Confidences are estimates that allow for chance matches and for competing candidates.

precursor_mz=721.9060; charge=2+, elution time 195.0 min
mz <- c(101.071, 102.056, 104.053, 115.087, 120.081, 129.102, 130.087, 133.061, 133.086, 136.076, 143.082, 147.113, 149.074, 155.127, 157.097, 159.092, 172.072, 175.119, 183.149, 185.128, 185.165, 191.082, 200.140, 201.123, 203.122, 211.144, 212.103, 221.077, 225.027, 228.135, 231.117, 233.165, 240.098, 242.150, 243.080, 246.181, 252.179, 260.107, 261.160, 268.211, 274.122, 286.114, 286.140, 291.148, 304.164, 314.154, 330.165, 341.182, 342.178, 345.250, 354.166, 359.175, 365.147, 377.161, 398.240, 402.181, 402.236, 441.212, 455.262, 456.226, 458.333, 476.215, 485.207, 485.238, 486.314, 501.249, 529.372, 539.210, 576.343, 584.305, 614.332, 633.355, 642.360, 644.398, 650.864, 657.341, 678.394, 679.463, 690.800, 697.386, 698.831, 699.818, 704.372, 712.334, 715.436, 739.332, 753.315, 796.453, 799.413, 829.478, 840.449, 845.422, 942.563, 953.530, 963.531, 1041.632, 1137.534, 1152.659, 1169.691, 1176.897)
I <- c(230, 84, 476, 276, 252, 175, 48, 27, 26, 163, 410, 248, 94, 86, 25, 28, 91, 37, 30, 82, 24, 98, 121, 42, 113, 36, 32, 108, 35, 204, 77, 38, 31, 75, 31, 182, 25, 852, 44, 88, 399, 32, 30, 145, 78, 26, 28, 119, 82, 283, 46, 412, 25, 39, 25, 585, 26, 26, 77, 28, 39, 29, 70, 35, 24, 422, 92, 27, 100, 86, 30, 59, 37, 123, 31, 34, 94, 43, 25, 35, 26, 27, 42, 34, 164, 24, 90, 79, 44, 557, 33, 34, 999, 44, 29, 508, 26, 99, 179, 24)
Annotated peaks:
- 942.563: y9
- 260.107: int(MQ)
- 402.181: b3
- 829.478: y8
- 1041.632: y10
- 104.053: Imm-M
- 501.249: b4
- 359.175: int(MQV)
- 143.082: b1
- 274.122: b2
- 345.250: y3
- 115.087: a1
- 147.113: y1
- 101.071: Imm-Q
- 228.135: int(QV)
- 246.181: y2
- 1169.691: y11
- 129.102: y1-H2O
- 715.436: y7
- 644.398: y6
- 200.140: int(QV-CO)
- 576.343: y11-H2O++
- 1152.659: y11-NH3
- 529.372: y5
- 185.128: int(AI)
- 455.262: int(QVLN)
- 130.087: y1-NH3
- 799.413: b7
- 458.333: y4
- 642.360: y12-NH3++
- 650.864: y12++
- 614.332: b5
- 398.240: int(VLNA)
Potential peptides:
#1 (+43.01)-VMQVLNADAIVVK (99%)
PTMs: carbamylation on the N-terminus; Chemical formula: C63H111N17O19S; Calculated monoisotopic mass: 1441.7963 Da; Precursor mass error: +0.8 ppm; Bonds covered: 12 of 12; Stretches of unproven order: none

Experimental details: Sampled organism(s): Homo sapiens. Experimental condition: material: cells; strain: 143B.TK- and its rho0 derivative (mixed); method: SILAC labelling, Q Exactive; silac mix: rho0 cells versus parental 143B.TK- cells. Enzyme: trypsin. The data were collected using HCD fragmentation.